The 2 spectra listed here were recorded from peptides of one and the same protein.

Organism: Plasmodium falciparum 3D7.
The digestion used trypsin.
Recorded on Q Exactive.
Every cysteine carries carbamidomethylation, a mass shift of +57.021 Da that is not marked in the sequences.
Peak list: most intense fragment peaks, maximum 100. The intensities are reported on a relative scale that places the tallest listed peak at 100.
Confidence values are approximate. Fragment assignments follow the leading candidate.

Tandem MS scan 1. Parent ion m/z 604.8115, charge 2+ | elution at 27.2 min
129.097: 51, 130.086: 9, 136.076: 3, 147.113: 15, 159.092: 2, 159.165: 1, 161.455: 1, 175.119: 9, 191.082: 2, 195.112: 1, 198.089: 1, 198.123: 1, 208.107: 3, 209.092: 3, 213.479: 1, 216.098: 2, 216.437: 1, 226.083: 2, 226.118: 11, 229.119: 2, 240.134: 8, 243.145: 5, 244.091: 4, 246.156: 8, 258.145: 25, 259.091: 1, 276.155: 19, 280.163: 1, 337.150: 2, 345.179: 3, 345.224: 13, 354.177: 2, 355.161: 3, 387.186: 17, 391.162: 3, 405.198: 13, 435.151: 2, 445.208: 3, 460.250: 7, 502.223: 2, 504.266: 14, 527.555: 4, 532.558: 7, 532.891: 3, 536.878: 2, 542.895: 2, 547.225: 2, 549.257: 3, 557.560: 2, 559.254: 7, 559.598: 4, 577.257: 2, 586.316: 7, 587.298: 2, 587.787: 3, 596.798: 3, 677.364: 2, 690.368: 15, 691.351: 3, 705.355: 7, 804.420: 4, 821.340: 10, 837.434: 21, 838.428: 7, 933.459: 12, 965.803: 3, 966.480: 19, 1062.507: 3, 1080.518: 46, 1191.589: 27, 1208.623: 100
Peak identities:
| m/z | ion |
|---|---|
| 147.113 | y1 |
| 276.155 | y2 |
| 405.198 | y3 |
| 504.266 | y4 |
| 690.368 | y6 |
| 837.434 | y7 |
| 966.480 | y8 |
| 1080.518 | y9 |
| 243.145 | b2 |
| 705.355 | b6 |
| 804.420 | b7 |
| 933.459 | b8 |
| 1062.507 | b9 |
| 130.086 | y1-NH3 |
| 258.145 | y2-H2O |
| 387.186 | y3-H2O |
| 226.118 | b2-NH3 |
| 354.177 | b3-H2O |
| 355.161 | b3-NH3 |
| 677.364 | a6 |
| 216.098 | int NE-CO |
| 226.083 | int NE-H2O |
| 229.119 | int VE |
| 244.091 | int NE |
| 259.091 | int EE |
| 391.162 | int NEF |
Match: KNEFSVVEEK
Chance of being right: 99%

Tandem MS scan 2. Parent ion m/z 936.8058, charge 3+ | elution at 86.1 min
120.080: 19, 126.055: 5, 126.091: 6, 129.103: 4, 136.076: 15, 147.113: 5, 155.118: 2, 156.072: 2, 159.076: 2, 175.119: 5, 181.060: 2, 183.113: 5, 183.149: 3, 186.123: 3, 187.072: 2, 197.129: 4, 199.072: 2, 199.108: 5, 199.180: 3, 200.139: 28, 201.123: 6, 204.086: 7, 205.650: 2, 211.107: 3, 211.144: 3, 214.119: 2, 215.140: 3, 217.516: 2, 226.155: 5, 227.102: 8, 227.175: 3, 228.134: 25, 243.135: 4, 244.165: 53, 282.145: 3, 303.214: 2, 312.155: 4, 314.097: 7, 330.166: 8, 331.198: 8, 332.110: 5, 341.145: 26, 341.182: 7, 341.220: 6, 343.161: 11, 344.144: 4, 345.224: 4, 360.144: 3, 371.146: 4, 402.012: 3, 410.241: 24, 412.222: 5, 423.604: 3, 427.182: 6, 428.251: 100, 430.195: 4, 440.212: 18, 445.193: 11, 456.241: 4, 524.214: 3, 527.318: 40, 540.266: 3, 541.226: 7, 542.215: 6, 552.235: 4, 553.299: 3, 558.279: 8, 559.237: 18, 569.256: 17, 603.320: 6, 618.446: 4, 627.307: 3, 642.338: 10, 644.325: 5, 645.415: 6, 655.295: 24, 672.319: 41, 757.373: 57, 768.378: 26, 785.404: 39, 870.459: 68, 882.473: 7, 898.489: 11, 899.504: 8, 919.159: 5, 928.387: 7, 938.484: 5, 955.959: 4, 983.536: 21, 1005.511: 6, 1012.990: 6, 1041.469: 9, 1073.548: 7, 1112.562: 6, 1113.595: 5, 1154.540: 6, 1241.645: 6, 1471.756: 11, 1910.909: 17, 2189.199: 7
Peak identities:
| m/z | ion |
|---|---|
| 147.113 | y1 |
| 244.165 | y2 |
| 331.198 | y3 |
| 428.251 | y4 |
| 527.318 | y5 |
| 642.338 | y6 |
| 757.373 | y7 |
| 870.459 | y8 |
| 983.536 | y9 |
| 1910.909 | y17 |
| 955.959 | y17++ |
| 228.134 | b2 |
| 343.161 | b3 |
| 430.195 | b4 |
| 559.237 | b5 |
| 672.319 | b6 |
| 785.404 | b7 |
| 898.489 | b8 |
| 129.103 | y1-H2O |
| 226.155 | y2-H2O |
| 410.241 | y4-H2O |
| 211.107 | b2-NH3 |
| 541.226 | b5-H2O |
| 542.215 | b5-NH3 |
| 655.295 | b6-NH3 |
| 768.378 | b7-NH3 |
| 200.139 | a2 |
| 644.325 | a6 |
| 183.149 | int LP-CO |
| 186.123 | int NV-CO |
| 197.129 | int VP |
| 199.108 | int PE-CO |
| 199.180 | int II-CO |
| 211.144 | int LP |
| 214.119 | int NV |
| 215.140 | int EI-CO |
| 227.102 | int PE |
| 227.175 | int II |
| 243.135 | int EI |
| 282.145 | int PSP |
| 312.155 | int DVP |
| 314.097 | int DSE-H2O |
| 330.166 | int SEI |
| 332.110 | int DSE |
| 341.145 | int PEN |
| 344.144 | int IDD |
| 427.182 | int DDVP |
| 440.212 | int PENV |
| 445.193 | int IDSE |
| 569.256 | int PENVE |
Match: NIDSEIILPENVETEEIIDDVPSPK
Chance of being right: 99%

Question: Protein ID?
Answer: Glutamate-rich protein GLURP (PF3D7_1035300, Q8IJ56).

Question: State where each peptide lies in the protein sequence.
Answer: NIDSEIILPENVETEEIIDDVPSPK (403-427), KNEFSVVEEK (1079-1088).

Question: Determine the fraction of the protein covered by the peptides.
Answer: 35 of 1233 residues covered (3%).